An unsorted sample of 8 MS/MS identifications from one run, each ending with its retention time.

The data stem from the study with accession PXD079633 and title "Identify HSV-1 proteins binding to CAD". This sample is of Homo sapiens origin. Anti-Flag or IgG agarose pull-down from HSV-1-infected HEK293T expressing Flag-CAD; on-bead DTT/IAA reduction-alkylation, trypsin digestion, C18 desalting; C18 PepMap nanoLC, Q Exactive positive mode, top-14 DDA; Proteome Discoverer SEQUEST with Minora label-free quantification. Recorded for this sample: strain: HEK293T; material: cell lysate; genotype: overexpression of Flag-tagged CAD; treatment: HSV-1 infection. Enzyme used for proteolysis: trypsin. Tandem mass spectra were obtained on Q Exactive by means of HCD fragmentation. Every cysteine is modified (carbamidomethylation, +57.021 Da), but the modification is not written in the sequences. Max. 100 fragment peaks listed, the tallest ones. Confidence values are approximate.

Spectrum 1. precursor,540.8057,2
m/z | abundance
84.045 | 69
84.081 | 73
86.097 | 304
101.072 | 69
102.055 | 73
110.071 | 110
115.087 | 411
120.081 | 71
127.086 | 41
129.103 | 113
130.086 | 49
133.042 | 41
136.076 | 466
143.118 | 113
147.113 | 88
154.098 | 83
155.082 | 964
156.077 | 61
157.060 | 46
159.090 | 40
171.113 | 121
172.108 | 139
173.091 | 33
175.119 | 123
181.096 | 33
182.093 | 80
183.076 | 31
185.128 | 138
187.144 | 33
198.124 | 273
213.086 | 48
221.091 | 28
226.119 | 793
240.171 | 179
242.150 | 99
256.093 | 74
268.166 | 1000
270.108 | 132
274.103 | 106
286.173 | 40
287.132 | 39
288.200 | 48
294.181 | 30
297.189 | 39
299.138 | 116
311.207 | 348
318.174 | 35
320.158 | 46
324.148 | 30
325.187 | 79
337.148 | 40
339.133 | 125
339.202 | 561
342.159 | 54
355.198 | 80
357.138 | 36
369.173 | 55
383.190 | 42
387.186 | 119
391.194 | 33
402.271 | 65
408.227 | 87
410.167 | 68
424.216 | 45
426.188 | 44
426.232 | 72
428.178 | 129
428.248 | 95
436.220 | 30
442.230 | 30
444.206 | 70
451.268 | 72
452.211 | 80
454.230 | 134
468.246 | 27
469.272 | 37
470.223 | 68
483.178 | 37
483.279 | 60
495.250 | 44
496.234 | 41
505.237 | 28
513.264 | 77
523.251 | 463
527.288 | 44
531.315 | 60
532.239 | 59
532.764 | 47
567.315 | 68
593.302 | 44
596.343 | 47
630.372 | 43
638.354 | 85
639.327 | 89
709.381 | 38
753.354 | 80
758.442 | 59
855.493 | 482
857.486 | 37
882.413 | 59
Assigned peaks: 226.119 b2, 855.493 y9, 86.097 immonium L/I, 198.124 a2, 129.103 y1-H2O, 428.248 y9 2+, 147.113 y1, 102.055 immonium E, 84.081 immonium K-NH3, 84.045 immonium E-H2O, 101.072 immonium Q, 402.271 y4, 531.315 y5, 483.279 y10-H2O 2+, 758.442 y8, 130.086 y1-NH3
Candidate: PQPGAVELAAK 99%
RT (min): 22.9

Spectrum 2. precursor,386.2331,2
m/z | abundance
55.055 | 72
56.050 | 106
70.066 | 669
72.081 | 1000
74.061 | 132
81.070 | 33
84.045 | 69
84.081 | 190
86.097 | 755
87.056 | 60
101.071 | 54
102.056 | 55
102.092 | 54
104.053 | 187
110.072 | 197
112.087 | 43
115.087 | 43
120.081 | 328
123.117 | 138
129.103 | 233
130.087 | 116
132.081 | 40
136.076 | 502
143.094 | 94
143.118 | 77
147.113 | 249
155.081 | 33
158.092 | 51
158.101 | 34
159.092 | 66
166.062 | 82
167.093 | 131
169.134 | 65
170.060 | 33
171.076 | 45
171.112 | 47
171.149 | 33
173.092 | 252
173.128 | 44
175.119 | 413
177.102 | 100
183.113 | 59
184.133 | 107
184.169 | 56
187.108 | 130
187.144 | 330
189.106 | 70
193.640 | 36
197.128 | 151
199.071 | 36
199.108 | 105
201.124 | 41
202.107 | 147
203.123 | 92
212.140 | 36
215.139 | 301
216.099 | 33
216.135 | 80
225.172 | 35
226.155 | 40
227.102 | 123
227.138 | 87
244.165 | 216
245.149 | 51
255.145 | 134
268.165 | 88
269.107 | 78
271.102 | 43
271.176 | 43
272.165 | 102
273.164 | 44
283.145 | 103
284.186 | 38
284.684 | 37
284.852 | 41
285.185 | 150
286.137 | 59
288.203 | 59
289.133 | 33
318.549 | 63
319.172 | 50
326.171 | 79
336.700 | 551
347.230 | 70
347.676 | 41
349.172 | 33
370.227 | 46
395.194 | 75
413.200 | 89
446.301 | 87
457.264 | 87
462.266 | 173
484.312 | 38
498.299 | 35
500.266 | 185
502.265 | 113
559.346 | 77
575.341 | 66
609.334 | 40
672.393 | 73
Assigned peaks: 72.081 immonium V, 86.097 immonium L/I, 70.066 immonium P, 336.700 y6 2+, 215.139 y4-NH3 2+, 147.113 y1, 129.103 y1-H2O, 84.081 immonium K-NH3, 197.128 b2, 130.087 y1-NH3, 446.301 y4, 326.171 b3, 672.393 y6, 347.230 y3, 84.045 immonium E-H2O, 575.341 y5, 169.134 a2, 102.056 immonium E
Candidate: VPEVSIK 95%
RT (min): 22.9

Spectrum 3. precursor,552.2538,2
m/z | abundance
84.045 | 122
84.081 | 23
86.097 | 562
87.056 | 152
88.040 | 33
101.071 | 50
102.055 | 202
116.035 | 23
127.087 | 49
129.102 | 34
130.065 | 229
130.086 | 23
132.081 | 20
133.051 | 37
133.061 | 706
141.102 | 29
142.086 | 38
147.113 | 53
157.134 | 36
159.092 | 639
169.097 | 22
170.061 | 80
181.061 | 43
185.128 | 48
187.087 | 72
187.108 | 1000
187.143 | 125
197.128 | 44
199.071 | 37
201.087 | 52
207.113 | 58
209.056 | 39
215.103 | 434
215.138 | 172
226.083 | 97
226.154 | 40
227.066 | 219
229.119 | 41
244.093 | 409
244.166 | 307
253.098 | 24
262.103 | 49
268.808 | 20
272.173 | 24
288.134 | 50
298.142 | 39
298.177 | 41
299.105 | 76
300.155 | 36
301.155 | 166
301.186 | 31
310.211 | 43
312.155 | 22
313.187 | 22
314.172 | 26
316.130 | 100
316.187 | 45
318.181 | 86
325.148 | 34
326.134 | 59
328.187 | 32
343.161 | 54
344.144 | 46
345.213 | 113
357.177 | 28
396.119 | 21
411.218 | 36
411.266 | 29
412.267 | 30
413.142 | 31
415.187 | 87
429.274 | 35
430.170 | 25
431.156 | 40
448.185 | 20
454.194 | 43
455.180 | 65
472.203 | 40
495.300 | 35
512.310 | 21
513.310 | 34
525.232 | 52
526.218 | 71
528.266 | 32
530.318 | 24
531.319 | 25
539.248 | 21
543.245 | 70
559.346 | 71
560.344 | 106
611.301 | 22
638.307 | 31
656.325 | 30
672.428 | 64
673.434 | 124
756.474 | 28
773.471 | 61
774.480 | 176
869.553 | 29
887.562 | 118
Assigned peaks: 133.061 y1, 159.092 immonium W, 86.097 immonium L/I, 244.093 b2, 227.066 b2-NH3, 102.055 immonium E, 87.056 immonium N, 84.045 immonium E-H2O, 226.083 b2-H2O, 526.218 b5-NH3, 543.245 b5, 455.180 b4-NH3, 326.134 b3-NH3, 343.161 b3, 525.232 b5-H2O, 101.071 a1, 262.103 y2, 344.144 internal DVE, 454.194 b4-H2O, 472.203 b4, 431.156 y3-NH3, 300.155 internal VEA, 325.148 b3-H2O, 88.040 immonium D, 638.307 b6-H2O, 656.325 b6, 314.172 internal EAL, 430.170 y3-H2O, 116.035 y1-NH3, 448.185 y3
Candidate: QDVEALWEN 99%
RT (min): 35.6

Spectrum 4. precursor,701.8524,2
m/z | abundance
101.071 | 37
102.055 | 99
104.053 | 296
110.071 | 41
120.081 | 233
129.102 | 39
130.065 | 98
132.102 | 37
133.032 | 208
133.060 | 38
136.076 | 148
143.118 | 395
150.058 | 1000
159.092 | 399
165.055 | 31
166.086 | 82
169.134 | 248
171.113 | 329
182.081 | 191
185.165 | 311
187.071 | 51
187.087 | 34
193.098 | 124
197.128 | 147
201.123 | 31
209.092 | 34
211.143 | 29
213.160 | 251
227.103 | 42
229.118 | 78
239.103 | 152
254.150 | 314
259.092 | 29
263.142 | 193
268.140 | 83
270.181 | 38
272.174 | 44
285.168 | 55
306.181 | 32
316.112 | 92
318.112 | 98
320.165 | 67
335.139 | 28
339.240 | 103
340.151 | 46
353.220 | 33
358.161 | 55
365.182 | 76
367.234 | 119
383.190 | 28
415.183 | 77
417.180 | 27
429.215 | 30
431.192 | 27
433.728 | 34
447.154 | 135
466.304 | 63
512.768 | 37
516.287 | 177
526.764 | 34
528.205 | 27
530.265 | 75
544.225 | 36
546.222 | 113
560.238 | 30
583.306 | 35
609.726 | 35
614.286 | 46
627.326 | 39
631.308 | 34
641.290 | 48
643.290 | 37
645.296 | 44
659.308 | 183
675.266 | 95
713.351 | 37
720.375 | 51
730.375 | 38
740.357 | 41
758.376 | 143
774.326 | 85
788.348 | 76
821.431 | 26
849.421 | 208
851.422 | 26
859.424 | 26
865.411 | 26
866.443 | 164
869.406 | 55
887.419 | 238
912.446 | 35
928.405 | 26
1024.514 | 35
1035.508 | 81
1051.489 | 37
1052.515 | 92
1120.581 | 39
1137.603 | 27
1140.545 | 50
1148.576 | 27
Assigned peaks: 150.058 y1, 254.150 internal PVG, 185.165 a2, 104.053 immonium M, 213.160 b2, 887.419 b8, 263.142 y2, 659.308 b6, 516.287 y5, 758.376 b7, 447.154 internal MGEE, 367.234 internal PVGL, 102.055 immonium E, 318.112 internal MGE, 316.112 internal GEE, 415.183 internal GEEV, 530.265 b5, 320.165 y3, 869.406 b8-H2O, 358.161 internal EEV, 340.151 internal EEV-H2O, 270.181 internal VGL, 631.308 a6, 859.424 a8
Candidate: VIMGEEVEPVGLM 99%
RT (min): 40.2

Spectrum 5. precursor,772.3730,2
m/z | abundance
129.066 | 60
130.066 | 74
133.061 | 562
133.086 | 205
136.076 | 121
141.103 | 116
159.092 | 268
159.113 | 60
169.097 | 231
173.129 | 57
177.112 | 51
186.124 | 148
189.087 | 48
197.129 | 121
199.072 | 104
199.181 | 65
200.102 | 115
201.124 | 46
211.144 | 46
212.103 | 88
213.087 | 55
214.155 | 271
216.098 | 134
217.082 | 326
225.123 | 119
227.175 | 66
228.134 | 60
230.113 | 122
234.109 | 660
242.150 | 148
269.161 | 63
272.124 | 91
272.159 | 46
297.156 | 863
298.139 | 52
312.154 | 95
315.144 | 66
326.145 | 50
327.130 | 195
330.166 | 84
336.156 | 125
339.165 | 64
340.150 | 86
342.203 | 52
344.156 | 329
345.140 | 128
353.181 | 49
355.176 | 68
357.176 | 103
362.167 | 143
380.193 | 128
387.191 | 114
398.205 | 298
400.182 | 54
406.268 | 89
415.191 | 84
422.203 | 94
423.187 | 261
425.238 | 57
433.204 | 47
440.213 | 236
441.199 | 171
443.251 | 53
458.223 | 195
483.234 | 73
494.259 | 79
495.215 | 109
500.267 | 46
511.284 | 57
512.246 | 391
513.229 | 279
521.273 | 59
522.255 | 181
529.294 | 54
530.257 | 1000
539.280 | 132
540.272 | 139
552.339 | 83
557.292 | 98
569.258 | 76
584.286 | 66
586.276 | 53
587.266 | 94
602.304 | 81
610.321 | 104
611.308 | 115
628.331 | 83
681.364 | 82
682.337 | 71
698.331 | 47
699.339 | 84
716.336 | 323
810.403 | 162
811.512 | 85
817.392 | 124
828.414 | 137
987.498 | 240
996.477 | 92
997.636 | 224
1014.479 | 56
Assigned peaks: 530.257 y5, 297.156 internal PAQ, 234.109 y2, 133.061 y1, 512.246 y5-H2O, 344.156 y3-H2O, 217.082 y2-NH3, 716.336 y6, 398.205 internal PAQT, 513.229 y5-NH3, 214.155 a2, 159.092 immonium W, 440.213 b4-H2O, 169.097 internal PA, 458.223 b4, 441.199 b4-NH3, 810.403 b8-H2O, 242.150 b2, 362.167 y3, 540.272 b5-NH3, 828.414 b8, 216.098 y2-H2O, 539.280 b5-H2O, 345.140 y3-NH3, 230.113 internal QT, 225.123 b2-NH3, 141.103 internal PA-CO, 611.308 b6-NH3, 200.102 internal AQ, 610.321 b6-H2O, 357.176 b3, 557.292 b5, 312.154 internal IDT-H2O, 996.477 b9-H2O, 272.124 internal AAE, 212.103 internal QT-H2O, 340.150 b3-NH3, 415.191 y4-H2O, 330.166 internal IDT, 628.331 b6, 483.234 internal WPAQ, 682.337 b7-NH3, 355.176 internal WPA, 339.165 b3-H2O, 173.129 internal TV-CO, 1014.479 b9, 433.204 y4, 698.331 y6-H2O, 201.124 internal TV, 272.159 internal TVA
Candidate: QIDTVAAEWPAQTN 99%
RT (min): 34.1

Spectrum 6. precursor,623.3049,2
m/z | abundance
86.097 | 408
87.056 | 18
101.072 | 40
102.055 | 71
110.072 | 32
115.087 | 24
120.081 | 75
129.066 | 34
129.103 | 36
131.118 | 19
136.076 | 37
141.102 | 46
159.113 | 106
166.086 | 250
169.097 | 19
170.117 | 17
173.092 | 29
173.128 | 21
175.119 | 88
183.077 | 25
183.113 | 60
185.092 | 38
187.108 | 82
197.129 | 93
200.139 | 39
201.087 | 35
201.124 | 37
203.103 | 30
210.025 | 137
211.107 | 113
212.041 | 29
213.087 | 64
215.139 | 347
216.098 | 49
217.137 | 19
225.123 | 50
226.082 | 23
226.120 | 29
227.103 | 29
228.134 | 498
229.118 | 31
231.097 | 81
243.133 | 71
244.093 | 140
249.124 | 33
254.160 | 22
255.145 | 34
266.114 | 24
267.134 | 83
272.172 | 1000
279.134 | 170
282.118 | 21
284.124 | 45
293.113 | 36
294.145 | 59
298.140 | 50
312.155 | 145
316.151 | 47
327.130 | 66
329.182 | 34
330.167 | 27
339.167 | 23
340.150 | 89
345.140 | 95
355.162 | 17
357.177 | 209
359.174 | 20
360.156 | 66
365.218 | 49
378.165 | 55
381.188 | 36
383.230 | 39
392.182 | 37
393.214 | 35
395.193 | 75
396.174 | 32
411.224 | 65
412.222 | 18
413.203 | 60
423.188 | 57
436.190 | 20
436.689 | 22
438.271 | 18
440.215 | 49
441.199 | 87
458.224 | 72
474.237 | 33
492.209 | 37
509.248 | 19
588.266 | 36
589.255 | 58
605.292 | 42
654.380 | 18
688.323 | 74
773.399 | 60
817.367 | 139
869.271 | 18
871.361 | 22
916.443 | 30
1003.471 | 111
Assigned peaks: 272.172 y2, 86.097 immonium L/I, 215.139 a2, 312.155 b3-H2O, 817.367 y7, 1003.471 y9, 175.119 y1, 688.323 y6, 243.133 b2, 102.055 a1, 411.224 b4-H2O, 589.255 y5, 298.140 internal SVE-H2O, 225.123 b2-H2O, 316.151 internal SVE, 255.145 y2-NH3, 474.237 y4, 916.443 y8, 330.167 b3, 254.160 y2-H2O
Candidate: EISVEVDSDPR 90%
RT (min): 26.3

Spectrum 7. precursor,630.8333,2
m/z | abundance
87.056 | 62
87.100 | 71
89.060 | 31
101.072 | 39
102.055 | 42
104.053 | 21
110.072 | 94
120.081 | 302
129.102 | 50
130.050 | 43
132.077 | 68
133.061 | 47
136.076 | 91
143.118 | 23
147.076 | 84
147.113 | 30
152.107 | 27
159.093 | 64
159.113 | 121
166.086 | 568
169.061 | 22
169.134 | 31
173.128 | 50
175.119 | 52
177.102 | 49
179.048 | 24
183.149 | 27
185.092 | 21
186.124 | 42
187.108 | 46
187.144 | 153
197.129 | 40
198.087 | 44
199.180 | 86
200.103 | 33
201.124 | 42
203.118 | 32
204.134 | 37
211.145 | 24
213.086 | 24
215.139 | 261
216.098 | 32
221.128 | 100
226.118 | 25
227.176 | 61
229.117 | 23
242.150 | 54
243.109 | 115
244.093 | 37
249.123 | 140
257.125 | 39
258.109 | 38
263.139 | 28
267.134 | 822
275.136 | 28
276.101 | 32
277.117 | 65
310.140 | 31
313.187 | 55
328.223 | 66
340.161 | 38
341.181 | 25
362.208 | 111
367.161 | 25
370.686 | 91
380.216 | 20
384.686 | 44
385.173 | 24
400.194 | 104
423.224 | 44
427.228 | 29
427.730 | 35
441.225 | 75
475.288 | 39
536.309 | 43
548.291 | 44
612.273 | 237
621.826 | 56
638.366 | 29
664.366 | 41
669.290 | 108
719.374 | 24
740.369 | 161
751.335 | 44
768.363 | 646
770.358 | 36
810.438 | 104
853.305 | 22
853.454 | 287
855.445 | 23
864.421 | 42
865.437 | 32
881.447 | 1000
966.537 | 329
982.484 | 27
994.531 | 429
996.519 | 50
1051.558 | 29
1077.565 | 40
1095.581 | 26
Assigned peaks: 881.447 b8, 267.134 y2, 768.363 b7, 166.086 y1, 994.531 b9, 966.537 a9, 120.081 immonium F, 853.454 a8, 215.139 internal LT, 612.273 b5, 740.369 a7, 187.144 internal LT-CO, 249.123 y2-H2O, 362.208 y3-H2O, 669.290 b6, 400.194 b3, 199.180 internal LL-CO, 441.225 b8 2+, 328.223 internal LLT, 87.056 a1, 227.176 internal LL, 621.826 p-H2O 2+, 548.291 b10 2+, 751.335 b7-NH3, 384.686 b7 2+, 102.055 immonium E, 864.421 b8-NH3, 1077.565 b10-H2O, 197.129 internal LT-H2O, 475.288 y4-H2O, 244.093 b2, 216.098 a2, 1095.581 b10, 213.086 internal PD, 185.092 internal PD-CO, 380.216 y3
Candidate: NERPDGVLLTF 99%
RT (min): 35.2

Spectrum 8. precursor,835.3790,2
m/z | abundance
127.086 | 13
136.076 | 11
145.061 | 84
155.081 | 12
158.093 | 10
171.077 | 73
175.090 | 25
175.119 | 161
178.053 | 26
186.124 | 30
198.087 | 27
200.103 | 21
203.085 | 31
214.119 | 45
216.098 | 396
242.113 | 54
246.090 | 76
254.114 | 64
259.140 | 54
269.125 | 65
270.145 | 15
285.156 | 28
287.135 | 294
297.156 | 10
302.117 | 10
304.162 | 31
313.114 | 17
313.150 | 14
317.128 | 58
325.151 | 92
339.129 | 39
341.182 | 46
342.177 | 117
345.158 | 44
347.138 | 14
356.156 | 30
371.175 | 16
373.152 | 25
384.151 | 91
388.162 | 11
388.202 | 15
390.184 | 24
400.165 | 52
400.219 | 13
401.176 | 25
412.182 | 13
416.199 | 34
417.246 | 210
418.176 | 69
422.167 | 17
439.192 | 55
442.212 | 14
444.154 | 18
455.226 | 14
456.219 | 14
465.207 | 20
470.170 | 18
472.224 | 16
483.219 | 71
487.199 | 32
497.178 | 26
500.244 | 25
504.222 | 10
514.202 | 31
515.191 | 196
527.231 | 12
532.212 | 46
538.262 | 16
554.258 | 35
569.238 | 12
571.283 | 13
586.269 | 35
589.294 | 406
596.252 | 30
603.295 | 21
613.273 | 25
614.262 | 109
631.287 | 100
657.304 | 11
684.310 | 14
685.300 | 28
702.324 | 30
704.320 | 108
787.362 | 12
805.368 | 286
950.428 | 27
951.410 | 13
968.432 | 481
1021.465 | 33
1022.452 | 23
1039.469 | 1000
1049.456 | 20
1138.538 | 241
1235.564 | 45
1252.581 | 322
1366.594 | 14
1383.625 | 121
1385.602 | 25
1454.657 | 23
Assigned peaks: 1039.469 y9, 968.432 y8, 589.294 y5, 216.098 b3, 1252.581 y11, 287.135 b4, 805.368 y7, 1138.538 y10, 417.246 y3, 515.191 b6-NH3, 175.119 y1, 1383.625 y12, 614.262 b7-NH3, 704.320 y6, 631.287 b7, 145.061 b2, 246.090 internal MN, 418.176 b5, 269.125 b4-H2O, 317.128 internal AMN, 259.140 a4, 400.165 b5-H2O, 214.119 internal NV, 1235.564 y11-NH3, 345.158 internal MNV, 416.199 internal AMNV, 1021.465 y9-H2O, 203.085 internal AM, 304.162 y2, 702.324 b8, 186.124 internal NV-CO, 685.300 b8-NH3, 285.156 internal NVA, 950.428 y8-H2O, 198.087 b3-H2O, 613.273 b7-H2O, 175.090 internal AM-CO, 390.184 a5, 1022.452 y9-NH3, 1454.657 y13, 200.103 internal GAA, 603.295 a7, 1366.594 b14, 684.310 b8-H2O, 571.283 y5-H2O, 951.410 y8-NH3, 400.219 y3-NH3, 787.362 y7-H2O, 136.076 immonium Y, 388.162 internal AAMN, 158.093 y1-NH3
Candidate: SGAAMNVAYTDGDLER 99%
RT (min): 28.3